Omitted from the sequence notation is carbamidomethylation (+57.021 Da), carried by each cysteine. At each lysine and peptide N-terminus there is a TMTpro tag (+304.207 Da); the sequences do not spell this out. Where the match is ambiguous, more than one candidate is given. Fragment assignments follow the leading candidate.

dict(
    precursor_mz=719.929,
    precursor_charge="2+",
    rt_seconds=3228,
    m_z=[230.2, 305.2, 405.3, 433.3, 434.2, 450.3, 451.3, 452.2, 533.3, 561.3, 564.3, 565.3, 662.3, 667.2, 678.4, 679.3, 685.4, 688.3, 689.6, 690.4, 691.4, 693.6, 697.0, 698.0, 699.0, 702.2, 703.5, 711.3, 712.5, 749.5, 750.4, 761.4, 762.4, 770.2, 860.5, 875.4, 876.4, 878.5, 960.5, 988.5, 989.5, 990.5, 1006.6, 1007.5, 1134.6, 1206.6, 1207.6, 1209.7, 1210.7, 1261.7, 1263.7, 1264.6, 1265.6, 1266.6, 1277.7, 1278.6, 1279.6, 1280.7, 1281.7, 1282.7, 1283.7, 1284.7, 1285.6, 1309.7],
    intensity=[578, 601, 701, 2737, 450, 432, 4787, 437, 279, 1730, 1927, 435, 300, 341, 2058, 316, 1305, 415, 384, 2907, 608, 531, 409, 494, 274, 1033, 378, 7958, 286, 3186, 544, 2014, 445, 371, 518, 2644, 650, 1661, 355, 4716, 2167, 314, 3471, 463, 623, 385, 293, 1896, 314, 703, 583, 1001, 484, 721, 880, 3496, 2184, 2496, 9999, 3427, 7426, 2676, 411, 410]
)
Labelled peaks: 451.3: y1 +K | 564.3: y2 +L | 678.4: y3 +N | 749.5: y4 +A | 878.5: y5 +E | 1006.6: y6 +Q | 433.3: b1 +Q | 561.3: b2 +Q | 690.4: b3 +E | 761.4: b4 +A | 875.4: b5 +N | 988.5: b6 +L | 860.5: y5-H2O | 405.3: a1 | 533.3: a2 | 662.3: a3 | 960.5: a6 | 711.3: parent-H2O²⁺ | 452.2: y1 13C | 565.3: y2 13C | 679.3: y3 13C | 691.4: b3 13C | 750.4: y4 13C | 762.4: b4 13C | 876.4: b5 13C | 1007.5: y6 13C
Match: QQEANLK
Match confidence: very strong
Mods: only the fixed ones | Molecular formula: C50[13C]14H109N13[15N]4O19 | Monoisotopic mass: 1437.8437 Da | Intensity explained: 48% | Cleavages seen: 6 of 6 | From protein: G patch domain-containing protein 11 (GPATCH11, Q8N954) | Protein positions: 65-71 | Observed mass: 1437.843 Da

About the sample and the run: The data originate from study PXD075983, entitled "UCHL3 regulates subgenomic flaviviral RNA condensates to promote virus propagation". Organism: Homo sapiens. Sample conditions: strain: HEK293; material: streptavidin pulldown of cell lysate; extract: biotinylated proteins (BASU proximity labelling, streptavidin enrichment); mixed conditions: ZIKV sfRNA-BoxB or control RNA motif, Zika virus or mock infection. Proteolysis: trypsin. The peptide ions were fragmented by CID; the mass spectrometer was Q Exactive HF. Fragments were measured at unit resolution, so match them within 0.5 m/z.